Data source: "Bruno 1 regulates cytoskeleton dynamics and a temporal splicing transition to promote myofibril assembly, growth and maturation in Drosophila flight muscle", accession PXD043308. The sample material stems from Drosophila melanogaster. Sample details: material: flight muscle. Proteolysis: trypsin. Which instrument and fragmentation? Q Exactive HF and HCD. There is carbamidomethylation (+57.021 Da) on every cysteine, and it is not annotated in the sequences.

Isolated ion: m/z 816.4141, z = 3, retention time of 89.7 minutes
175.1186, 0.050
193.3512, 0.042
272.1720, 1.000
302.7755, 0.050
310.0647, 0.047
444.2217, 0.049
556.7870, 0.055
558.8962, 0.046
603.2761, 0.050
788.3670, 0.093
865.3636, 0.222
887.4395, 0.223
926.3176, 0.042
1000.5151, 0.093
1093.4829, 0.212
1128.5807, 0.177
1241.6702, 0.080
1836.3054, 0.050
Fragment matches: 175.1186 -> y1 | 272.1720 -> y2 | 444.2217 -> b7++ | 603.2761 -> y5 | 788.3670 -> b6 | 865.3636 -> y7 | 887.4395 -> b7 | 1000.5151 -> b8 | 1093.4829 -> y9 | 1128.5807 -> b9 | 1241.6702 -> b10
Candidate peptides:
  FIDHQFVLQLLDLFDSEDPR, 99%
PTMs: none; Molecular formula: C113H167N27O34; Theoretical neutral mass: 2446.2169 Da; Mass error: +1.5 ppm; Neutral mass: 2446.220 Da; Order not fixed by the main ion series: F1-F6, D12-L13, F14-D15, S16-D18